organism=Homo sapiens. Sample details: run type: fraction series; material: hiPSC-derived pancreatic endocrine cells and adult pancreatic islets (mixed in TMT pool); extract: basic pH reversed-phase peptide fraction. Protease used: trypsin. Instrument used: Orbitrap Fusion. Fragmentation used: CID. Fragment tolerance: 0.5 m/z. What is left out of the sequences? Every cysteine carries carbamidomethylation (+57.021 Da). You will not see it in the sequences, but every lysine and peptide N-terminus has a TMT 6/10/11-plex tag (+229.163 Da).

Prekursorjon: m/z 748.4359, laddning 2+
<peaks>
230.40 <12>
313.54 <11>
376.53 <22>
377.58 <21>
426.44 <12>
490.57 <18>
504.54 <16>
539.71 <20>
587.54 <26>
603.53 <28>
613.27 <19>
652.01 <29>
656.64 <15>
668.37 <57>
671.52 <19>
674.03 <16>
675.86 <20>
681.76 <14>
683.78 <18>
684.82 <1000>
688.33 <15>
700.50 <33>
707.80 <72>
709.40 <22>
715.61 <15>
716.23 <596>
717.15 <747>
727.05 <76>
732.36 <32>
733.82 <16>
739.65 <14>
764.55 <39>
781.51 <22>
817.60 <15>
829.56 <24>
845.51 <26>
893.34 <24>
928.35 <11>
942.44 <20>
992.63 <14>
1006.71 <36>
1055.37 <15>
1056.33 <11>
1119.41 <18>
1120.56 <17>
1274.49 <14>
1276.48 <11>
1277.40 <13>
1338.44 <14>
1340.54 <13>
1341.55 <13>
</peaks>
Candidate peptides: {"M(+15.99)ILEIM(+15.99)QK": "probable, 90%"}
PTMs: oxidation on M1 and oxidation on M6
Precursor mass error: +1.1 ppm
Cleavages seen: 5 of 7
Source protein: Insulin-like growth factor 2 mRNA-binding protein 2 (IGF2BP2, Q9Y6M1)
Position in protein: 257-264
Protein's organism: Homo sapiens
Measured neutral mass: 1494.857 Da
Fragment matches: y1+ 376.53; b3+ 603.53; b4+ 732.36; y4+ 764.55; b5+ 845.51; y6+ 1006.71